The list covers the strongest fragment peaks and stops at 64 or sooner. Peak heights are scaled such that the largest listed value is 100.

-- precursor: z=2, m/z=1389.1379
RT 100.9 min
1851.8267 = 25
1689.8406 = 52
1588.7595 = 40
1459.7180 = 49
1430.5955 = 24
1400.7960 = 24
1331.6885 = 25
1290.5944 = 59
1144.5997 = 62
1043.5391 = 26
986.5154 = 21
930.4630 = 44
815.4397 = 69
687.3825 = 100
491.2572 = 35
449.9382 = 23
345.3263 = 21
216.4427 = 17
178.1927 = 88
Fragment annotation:
491.2572 → y4
687.3825 → y6
815.4397 → y7
930.4630 → y8
1043.5391 → y9
1144.5997 → y10
1430.5955 → b13-NH3
1459.7180 → y12
1588.7595 → y13
Sequences that fit:
#1 LADNTDDETLTEEWTLDQPVSQTR - 90%
Mods: none; Formula: C116H181N31O48; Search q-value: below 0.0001; Measured neutral mass: 2776.261 Da

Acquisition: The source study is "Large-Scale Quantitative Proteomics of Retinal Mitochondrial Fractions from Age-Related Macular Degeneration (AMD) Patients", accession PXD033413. The sample derives from Homo sapiens. The sample: material: retinal pigment epithelium, organelle-enriched fraction; clinical group: early AMD (Minnesota Grading System stage 2). The sample was digested using trypsin. The experiment used Orbitrap Fusion Lumos as its mass spectrometer.